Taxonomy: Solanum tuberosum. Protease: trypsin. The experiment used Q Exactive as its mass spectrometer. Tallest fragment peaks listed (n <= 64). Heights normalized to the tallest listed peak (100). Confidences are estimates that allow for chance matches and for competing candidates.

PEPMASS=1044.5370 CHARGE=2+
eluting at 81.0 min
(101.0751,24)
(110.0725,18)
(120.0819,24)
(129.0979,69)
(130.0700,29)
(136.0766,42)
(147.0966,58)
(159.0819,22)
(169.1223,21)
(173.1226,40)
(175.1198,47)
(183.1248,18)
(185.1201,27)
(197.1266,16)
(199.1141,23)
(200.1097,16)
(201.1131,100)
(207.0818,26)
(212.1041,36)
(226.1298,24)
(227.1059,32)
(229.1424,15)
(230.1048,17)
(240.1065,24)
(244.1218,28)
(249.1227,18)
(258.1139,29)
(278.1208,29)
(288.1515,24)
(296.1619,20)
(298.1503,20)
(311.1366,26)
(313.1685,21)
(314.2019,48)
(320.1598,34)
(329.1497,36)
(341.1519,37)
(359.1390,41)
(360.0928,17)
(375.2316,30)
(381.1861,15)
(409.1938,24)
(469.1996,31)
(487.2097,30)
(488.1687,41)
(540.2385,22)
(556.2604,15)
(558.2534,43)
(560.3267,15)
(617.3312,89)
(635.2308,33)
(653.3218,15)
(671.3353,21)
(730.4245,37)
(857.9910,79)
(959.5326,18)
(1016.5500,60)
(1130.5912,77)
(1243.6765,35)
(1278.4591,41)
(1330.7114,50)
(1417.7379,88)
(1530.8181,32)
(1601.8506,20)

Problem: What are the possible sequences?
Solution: ASAEQALSSLNGTQLGGQSIR, 0.99

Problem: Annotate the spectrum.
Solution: {"175.1198": "y1", "375.2316": "y3", "617.3312": "y6", "730.4245": "y7", "959.5326": "y9", "1016.5500": "y10", "1130.5912": "y11", "1243.6765": "y12", "1330.7114": "y13", "1417.7379": "y14", "1530.8181": "y15", "1601.8506": "y16", "487.2097": "b5", "558.2534": "b6", "671.3353": "b7", "212.1041": "b3-H2O", "341.1519": "b4-H2O", "469.1996": "b5-H2O", "540.2385": "b6-H2O", "653.3218": "b7-H2O"}

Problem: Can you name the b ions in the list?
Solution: b5, b6 and b7.